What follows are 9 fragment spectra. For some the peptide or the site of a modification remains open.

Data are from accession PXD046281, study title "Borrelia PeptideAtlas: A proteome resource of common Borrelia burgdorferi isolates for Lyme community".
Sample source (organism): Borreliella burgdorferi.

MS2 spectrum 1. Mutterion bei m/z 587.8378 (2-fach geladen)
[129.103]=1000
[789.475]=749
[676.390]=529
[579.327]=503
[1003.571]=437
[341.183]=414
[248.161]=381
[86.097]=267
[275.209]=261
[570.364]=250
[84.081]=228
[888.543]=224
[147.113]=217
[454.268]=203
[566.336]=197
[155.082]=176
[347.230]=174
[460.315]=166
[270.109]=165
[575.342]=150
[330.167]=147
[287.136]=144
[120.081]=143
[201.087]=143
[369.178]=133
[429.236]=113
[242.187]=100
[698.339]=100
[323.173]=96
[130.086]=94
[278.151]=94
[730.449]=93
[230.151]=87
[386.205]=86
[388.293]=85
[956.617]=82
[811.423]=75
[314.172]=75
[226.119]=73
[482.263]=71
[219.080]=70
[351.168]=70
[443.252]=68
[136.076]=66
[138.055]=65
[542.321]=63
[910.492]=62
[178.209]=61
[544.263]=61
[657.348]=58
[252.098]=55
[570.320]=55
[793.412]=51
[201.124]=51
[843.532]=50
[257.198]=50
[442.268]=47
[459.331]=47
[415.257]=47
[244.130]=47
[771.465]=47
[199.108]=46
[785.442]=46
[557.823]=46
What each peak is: none
Call: unassigned

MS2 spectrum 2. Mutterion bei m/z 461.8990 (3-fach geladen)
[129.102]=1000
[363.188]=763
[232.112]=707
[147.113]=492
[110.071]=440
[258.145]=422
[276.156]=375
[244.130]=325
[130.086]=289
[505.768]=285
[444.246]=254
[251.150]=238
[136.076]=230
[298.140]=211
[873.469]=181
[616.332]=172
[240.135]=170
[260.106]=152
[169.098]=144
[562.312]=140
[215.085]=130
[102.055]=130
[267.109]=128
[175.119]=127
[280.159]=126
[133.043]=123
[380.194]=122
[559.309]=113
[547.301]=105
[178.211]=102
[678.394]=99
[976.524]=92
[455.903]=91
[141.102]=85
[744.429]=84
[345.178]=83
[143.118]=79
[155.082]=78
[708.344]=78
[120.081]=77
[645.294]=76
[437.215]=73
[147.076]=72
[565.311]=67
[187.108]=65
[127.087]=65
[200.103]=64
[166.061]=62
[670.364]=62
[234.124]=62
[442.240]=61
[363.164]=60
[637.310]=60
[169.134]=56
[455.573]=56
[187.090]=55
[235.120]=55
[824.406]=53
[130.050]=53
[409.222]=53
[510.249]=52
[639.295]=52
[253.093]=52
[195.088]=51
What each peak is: none
Call: unidentified

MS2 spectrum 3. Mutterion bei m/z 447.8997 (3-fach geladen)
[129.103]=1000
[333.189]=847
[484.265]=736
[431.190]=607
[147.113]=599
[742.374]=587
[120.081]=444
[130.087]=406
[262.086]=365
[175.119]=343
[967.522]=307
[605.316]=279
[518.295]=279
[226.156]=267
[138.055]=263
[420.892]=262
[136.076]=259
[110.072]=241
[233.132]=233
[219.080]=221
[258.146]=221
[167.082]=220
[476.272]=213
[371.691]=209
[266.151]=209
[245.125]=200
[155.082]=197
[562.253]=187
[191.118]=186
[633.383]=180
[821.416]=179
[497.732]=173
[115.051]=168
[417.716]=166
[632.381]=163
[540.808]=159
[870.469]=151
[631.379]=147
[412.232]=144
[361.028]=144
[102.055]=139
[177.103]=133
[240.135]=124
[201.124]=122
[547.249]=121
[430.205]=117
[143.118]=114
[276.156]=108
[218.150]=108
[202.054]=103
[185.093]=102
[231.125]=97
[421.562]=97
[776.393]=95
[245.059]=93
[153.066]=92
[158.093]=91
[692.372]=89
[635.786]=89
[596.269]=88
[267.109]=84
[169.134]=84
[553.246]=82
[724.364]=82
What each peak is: {"y(1)": 147.113, "y(2)": 276.156, "y(5)": 605.316, "y(6)": 742.374, "y(6)²⁺": 371.691, "y(7)": 870.469, "y(8)": 967.522, "y(8)²⁺": 484.265, "y(9)²⁺": 540.808, "y(1)-H2O": 129.103, "y(1)-NH3": 130.087, "y(2)-H2O": 258.146, "y(6)-H2O": 724.364, "internal PKHSEL": 692.372, "imm E": 102.055, "imm H": 110.072}
Call: [+42.0106]-M[+15.9949]AIPKHSELEK at M+1
Confidence: probable, 90%
Also possible: none close

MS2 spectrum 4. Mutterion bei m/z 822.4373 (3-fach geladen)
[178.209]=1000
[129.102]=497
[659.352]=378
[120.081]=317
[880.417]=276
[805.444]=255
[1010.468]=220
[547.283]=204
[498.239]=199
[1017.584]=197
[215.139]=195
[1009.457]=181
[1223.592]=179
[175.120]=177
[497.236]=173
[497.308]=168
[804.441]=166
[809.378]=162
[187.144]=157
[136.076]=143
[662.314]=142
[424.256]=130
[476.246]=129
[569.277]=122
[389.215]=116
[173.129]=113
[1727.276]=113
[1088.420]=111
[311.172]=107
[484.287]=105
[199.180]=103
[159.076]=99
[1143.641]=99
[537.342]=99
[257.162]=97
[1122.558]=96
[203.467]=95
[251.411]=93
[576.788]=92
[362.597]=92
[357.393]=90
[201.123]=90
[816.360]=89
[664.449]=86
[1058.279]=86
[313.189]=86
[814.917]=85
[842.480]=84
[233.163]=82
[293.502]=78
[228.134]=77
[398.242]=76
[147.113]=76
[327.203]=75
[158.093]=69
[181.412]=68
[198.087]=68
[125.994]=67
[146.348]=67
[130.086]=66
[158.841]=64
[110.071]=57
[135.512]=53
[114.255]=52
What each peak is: {"y(1)": 147.113, "y(3)": 389.215, "y(4)": 476.246, "y(5)": 547.283, "y(6)": 662.314, "y(7)": 809.378, "y(8)": 880.417, "y(9)": 1009.457, "y(11)": 1223.592, "y(1)-H2O": 129.102, "y(1)-NH3": 130.086, "y(2)-H2O": 257.162, "imm F": 120.081, "y(9) iso1": 1010.468}
Call: VKLTVSADLNTVTLEAFDASNQK at M+1
Confidence: likely, 80%
Also possible: VKLTVSADLN[+0.9840]TVTLEAFDASNQK [unlikely, 10%]

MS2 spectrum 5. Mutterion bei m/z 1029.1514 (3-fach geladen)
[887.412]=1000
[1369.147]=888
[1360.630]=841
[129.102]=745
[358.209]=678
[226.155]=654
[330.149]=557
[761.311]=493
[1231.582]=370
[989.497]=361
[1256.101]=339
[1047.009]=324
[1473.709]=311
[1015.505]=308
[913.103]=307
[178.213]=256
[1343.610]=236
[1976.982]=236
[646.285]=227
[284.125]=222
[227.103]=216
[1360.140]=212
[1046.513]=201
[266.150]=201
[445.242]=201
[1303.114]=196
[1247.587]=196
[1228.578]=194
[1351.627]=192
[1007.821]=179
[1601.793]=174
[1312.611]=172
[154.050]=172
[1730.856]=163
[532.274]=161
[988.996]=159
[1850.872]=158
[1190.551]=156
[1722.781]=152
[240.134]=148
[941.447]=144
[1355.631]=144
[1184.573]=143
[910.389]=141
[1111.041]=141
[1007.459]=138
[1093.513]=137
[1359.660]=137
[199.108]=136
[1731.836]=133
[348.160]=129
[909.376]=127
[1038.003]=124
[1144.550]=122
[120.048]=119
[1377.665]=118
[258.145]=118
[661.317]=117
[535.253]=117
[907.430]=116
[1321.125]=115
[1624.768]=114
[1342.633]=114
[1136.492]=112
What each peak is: {"y(3)": 358.209, "y(4)": 445.242, "y(5)": 532.274, "y(6)": 661.317, "y(8)": 887.412, "y(9)": 1015.505, "y(10)": 1144.550, "y(11)": 1231.582, "y(12)": 1360.630, "y(13)": 1473.709, "y(14)": 1601.793, "y(15)": 1730.856, "y(17)": 1976.982, "y(17)²⁺": 988.996, "y(18)²⁺": 1046.513, "y(22)²⁺": 1256.101, "y(24)²⁺": 1369.147, "y(24)³⁺": 913.103, "b(3)": 348.160, "y(12)-NH3": 1343.610, "y(18)-NH3²⁺": 1038.003, "y(22)-NH3²⁺": 1247.587, "y(24)-H2O²⁺": 1360.140, "b(3)-H2O": 330.149, "internal PE-CO": 199.108, "internal KP": 226.155, "internal PE": 227.103, "internal EK-H2O": 240.134, "internal EK": 258.145, "internal PEG": 284.125, "internal PEGSFQ": 646.285, "y(17)²⁺ iso1": 989.497, "y(18)²⁺ iso1": 1047.009, "y(15) iso1": 1731.836}
Call: ISM[+15.9949]PEGSFQN[+0.9840]FVEKIESEKPEESSPKN at M+1
Confidence: probable, 95%
Also possible: none close

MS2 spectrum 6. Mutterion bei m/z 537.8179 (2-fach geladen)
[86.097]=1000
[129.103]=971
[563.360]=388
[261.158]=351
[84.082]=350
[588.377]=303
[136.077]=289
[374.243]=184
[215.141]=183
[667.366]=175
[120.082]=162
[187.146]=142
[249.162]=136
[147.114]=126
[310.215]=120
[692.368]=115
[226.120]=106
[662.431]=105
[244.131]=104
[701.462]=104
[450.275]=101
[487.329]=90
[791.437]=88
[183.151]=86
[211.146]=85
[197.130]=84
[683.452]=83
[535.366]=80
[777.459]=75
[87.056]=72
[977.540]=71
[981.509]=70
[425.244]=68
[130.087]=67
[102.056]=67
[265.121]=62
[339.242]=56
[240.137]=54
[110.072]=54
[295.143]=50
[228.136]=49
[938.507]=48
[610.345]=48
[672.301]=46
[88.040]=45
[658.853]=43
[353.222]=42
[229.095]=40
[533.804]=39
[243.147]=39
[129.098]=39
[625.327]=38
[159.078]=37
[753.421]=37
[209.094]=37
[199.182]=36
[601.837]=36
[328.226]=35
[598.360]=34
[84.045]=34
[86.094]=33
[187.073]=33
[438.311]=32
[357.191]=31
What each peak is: none
Call: no confident match

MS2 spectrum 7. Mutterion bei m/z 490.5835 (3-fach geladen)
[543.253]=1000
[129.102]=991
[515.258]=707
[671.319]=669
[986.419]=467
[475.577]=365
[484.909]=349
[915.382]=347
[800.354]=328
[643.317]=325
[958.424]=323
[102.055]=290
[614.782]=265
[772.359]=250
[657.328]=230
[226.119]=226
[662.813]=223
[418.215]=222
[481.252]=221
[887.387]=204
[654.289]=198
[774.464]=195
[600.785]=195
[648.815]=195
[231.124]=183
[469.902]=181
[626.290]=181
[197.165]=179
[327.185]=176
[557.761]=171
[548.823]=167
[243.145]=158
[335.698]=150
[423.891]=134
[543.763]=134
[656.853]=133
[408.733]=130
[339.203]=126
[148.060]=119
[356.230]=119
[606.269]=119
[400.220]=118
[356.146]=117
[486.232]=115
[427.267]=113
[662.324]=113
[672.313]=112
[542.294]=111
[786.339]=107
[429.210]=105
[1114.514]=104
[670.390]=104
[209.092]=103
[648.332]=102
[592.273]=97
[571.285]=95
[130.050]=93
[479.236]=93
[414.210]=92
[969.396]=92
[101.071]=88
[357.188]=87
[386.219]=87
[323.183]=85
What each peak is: none
Call: none found

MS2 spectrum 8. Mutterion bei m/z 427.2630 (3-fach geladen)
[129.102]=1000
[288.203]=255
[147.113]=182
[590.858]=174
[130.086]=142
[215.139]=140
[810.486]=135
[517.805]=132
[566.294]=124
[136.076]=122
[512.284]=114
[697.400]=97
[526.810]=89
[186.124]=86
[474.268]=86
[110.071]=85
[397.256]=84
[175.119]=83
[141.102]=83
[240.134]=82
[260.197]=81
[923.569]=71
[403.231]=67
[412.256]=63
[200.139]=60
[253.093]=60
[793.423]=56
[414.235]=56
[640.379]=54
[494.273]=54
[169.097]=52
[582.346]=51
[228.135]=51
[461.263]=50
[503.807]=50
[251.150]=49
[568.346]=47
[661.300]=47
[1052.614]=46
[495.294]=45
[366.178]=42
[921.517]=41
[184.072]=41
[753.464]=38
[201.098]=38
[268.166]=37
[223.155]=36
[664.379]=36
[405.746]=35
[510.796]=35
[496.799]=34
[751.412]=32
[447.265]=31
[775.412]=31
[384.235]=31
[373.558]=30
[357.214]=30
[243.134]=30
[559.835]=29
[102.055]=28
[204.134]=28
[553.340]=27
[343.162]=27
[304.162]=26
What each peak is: none
Call: no reliable match

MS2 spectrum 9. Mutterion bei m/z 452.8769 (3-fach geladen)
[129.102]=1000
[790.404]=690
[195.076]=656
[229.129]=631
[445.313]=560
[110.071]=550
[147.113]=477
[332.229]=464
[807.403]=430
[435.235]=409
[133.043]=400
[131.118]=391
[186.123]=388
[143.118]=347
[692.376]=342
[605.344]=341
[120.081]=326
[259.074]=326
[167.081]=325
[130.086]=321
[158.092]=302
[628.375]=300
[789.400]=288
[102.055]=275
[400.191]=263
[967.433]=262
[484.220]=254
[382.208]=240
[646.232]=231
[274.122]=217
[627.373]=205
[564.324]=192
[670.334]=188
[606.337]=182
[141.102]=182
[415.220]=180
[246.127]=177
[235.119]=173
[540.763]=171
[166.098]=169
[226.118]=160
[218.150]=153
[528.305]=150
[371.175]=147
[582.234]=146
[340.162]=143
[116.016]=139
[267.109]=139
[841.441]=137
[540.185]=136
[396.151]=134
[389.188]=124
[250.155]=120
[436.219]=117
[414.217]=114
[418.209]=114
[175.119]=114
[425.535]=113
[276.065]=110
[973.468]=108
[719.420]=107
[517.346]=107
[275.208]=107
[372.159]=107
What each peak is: {"y(1)": 147.113, "y(2)": 275.208, "y(3)": 332.229, "y(4)": 445.313, "y(5)": 605.344, "y(6)": 692.376, "y(7)": 807.403, "y(8)": 967.433, "y(8)²⁺": 484.220, "y(9)²⁺": 540.763, "b(3)": 389.188, "y(1)-H2O": 129.102, "y(1)-NH3": 130.086, "y(7)-H2O": 789.400, "b(2)-NH3": 259.074, "b(3)-H2O": 371.175, "b(3)-NH3": 372.159, "b(5)-H2O": 646.232, "imm C(cam)": 133.043, "y(5) iso1": 606.337, "y(7)-H2O iso1": 790.404}
Call: QM[+15.9949]LC[+57.0215]DSC[+57.0215]LGKK at M+1
Confidence: confident, 99%
Also possible: none close